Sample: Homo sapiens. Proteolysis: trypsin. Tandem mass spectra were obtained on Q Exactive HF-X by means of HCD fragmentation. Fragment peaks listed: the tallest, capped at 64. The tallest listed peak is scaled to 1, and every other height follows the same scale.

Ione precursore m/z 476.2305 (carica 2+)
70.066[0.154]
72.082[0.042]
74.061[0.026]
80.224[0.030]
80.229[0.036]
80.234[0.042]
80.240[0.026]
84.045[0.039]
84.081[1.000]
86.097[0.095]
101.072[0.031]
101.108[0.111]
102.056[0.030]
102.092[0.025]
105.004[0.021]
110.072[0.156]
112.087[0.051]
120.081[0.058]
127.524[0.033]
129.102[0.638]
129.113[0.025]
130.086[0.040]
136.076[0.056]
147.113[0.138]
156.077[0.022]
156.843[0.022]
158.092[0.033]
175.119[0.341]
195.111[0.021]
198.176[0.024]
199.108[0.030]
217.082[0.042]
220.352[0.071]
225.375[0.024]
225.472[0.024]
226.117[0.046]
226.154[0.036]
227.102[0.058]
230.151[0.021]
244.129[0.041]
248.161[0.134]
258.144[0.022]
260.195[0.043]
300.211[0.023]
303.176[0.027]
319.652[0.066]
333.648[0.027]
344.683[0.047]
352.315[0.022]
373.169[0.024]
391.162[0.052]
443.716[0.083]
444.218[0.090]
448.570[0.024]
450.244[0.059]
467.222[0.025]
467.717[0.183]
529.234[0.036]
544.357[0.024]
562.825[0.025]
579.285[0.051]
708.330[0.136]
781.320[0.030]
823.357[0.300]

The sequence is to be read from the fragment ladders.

Precursor (2+) at m/z 476.2305: neutral mass 950.446 Da.

With water plus a proton (19.018) as the starting point, the y ladder from the C-terminus reads:
y1 175.119: +156.101 = R
y2 303.176: +128.057 = Q
y3 450.244: +147.068 = F
y4 579.285: +129.041 = E
y5 708.330: +129.045 = E
y6 823.357: +115.027 = D
Step from the last y ion to MH+: 128.10 = K

b series, N-terminal end first, starting from the mass of a proton (1.007):
b2 244.129: +243.122 = a gap consistent with D + K, or R + S
b3 373.169: +129.040 = E

KDEEFQR is the matched peptide, and its calculated mass is 950.446 Da.

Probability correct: 99%
Ions assigned:
84.08,imm K-NH3
175.12,y1
823.36,y6
467.72,precursor-NH3++
708.33,y5
101.11,a1
450.24,y3
120.08,imm F
227.10,b2-NH3
579.29,y4
112.09,imm R-NH3
226.12,b2-H2O
244.13,b2
84.05,imm E-H2O
158.09,y1-NH3
101.07,imm Q
102.06,imm E
303.18,y2
467.22,precursor-H2O++
129.11,imm R
373.17,b3